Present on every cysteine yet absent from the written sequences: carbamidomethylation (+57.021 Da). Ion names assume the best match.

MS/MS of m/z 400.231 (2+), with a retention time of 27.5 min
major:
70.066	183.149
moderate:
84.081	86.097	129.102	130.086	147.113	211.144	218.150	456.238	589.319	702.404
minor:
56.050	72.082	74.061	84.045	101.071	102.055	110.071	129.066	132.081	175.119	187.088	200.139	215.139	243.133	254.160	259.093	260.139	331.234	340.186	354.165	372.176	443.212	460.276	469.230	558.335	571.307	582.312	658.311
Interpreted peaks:
* 147.113 = y1 +K
* 218.150 = y2 +A
* 460.276 = y4 +LE
* 589.319 = y5 +E
* 211.144 = b2 +LP
* 340.186 = b3 +E
* 582.312 = b5 +LE
* 129.102 = y1-18
* 130.086 = y1-17
* 200.139 = y2-18
* 571.307 = y5-18
* 183.149 = a2
* 215.139 = int EL-28
* 243.133 = int EL
* 354.165 = int ELE-18
* 372.176 = int ELE
* 443.212 = int ELEA
* 469.230 = int PELE
* 70.066 = Imm-P
* 84.045 = Imm-E-18
* 84.081 = Imm-K-17
* 86.097 = Imm-L/I
* 102.055 = Imm-E
Best candidate: LPELEAK
P(correct): 0.70
Close rivals: PLELEAK (0.10)
The order of two neighbouring residues is in doubt.
Observed mass: 798.447 Da

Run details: The biological material was derived from Methylocystis hydrogenophila. Sample conditions: strain: SC2; material: cells. Proteins were digested with trypsin. Instrument = Q Exactive.